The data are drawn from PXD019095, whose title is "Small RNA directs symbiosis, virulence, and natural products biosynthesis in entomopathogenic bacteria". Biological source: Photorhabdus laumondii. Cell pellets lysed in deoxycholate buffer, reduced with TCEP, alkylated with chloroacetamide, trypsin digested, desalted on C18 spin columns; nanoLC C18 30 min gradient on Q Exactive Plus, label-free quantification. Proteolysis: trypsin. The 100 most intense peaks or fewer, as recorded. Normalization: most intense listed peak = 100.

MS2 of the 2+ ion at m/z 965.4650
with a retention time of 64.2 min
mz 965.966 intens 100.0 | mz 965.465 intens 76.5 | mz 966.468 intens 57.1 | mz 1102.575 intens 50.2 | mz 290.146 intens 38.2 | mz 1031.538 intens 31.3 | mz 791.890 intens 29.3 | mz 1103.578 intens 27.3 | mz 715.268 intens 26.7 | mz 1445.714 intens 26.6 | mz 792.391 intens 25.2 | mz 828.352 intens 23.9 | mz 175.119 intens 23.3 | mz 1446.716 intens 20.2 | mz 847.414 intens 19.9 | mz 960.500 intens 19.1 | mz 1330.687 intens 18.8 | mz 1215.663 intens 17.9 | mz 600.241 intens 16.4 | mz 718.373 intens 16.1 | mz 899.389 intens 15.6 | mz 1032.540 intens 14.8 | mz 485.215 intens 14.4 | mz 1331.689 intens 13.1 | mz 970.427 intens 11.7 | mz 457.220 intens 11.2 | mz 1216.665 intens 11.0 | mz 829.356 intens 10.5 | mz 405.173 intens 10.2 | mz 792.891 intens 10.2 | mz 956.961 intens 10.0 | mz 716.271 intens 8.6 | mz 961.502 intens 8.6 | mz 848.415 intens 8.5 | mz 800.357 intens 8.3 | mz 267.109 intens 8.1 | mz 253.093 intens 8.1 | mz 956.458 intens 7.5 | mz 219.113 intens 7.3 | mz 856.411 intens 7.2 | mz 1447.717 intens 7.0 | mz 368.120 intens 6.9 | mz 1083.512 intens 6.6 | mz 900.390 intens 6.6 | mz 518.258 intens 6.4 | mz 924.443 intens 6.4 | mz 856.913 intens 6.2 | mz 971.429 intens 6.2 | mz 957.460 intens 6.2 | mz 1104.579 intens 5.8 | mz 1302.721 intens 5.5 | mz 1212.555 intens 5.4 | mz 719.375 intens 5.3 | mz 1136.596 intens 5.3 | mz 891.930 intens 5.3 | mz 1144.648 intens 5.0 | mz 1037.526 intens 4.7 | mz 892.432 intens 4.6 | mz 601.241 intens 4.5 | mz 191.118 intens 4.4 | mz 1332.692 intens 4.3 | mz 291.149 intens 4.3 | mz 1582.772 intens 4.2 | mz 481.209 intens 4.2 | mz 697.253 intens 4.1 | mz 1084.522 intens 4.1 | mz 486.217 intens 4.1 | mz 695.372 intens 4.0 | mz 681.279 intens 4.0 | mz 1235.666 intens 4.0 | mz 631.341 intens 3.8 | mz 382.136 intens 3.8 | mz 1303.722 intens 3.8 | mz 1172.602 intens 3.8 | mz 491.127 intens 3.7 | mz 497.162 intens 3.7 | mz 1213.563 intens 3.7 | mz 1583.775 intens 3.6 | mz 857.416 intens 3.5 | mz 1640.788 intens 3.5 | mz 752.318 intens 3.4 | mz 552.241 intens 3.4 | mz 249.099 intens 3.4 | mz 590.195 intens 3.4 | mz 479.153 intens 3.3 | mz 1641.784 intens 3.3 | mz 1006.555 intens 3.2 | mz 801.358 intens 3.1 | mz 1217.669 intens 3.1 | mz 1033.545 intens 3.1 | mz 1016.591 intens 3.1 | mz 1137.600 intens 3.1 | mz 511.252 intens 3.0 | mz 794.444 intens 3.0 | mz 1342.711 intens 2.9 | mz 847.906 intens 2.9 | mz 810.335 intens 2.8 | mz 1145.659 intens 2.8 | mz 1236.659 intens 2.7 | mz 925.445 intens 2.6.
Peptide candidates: {"FAEHDDIAALESLIDDR": 0.99}
PTMs: none
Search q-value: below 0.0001
Source protein: O-succinylhomoserine sulfhydrylase (GPY51_04825, A0A6L9JNB9)
Position in protein: 127-143
Taxon: Photorhabdus laumondii
Precursor neutral mass: 1928.915 Da
Peak labels: y(1)+ = 175.119, a(2)+ = 191.118, b(2)+ = 219.113, EH-H2O internal = 249.099, HD internal = 253.093, EH internal = 267.109, y(2)+ = 290.146, y(2)+ isotope = 291.149, HDD internal = 368.120, EHD internal = 382.136, y(3)+ = 405.173, a(4)+ = 457.220, HDDI internal = 481.209, b(4)+ = 485.215, b(4)+ isotope = 486.217, EHDD internal = 497.162, y(4)+ = 518.258, b(5)+ = 600.241, b(5)+ isotope = 601.241, y(5)+ = 631.341, b(6)-H2O+ = 697.253, b(6)+ = 715.268, b(6)+ isotope = 716.271, y(6)+ = 718.373, y(6)+ isotope = 719.375, y(14)++ = 791.890, y(14)++ isotope = 792.391, y(14)++ 2nd isotope = 792.891, a(7)+ = 800.357, a(7)+ isotope = 801.358, b(7)-H2O+ = 810.335, b(7)+ = 828.352, b(7)+ isotope = 829.356, y(7)+ = 847.414, y(7)+ isotope = 848.415, y(15)++ = 856.411, y(15)++ isotope = 856.913, y(15)++ 2nd isotope = 857.416, y(16)++ = 891.930, y(16)++ isotope = 892.432, b(8)+ = 899.389, b(8)+ isotope = 900.390, precursor-H2O++ = 956.458, precursor-H2O++ isotope = 956.961, precursor-H2O++ 2nd isotope = 957.460, y(8)+ = 960.500, y(8)+ isotope = 961.502, precursor++ = 965.465, precursor++ isotope = 965.966, precursor++ 2nd isotope = 966.468, b(9)+ = 970.427, b(9)+ isotope = 971.429, y(9)+ = 1031.538, y(9)+ isotope = 1032.540, y(9)+ 2nd isotope = 1033.545, b(10)+ = 1083.512, b(10)+ isotope = 1084.522, y(10)+ = 1102.575, y(10)+ isotope = 1103.578, y(10)+ 2nd isotope = 1104.579, b(11)+ = 1212.555, b(11)+ isotope = 1213.563, y(11)+ = 1215.663, y(11)+ isotope = 1216.665, y(11)+ 2nd isotope = 1217.669, y(12)+ = 1330.687, y(12)+ isotope = 1331.689, y(12)+ 2nd isotope = 1332.692, y(13)+ = 1445.714, y(13)+ isotope = 1446.716, y(13)+ 2nd isotope = 1447.717, y(14)+ = 1582.772, y(14)+ isotope = 1583.775, b(15)+ = 1640.788, b(15)+ isotope = 1641.784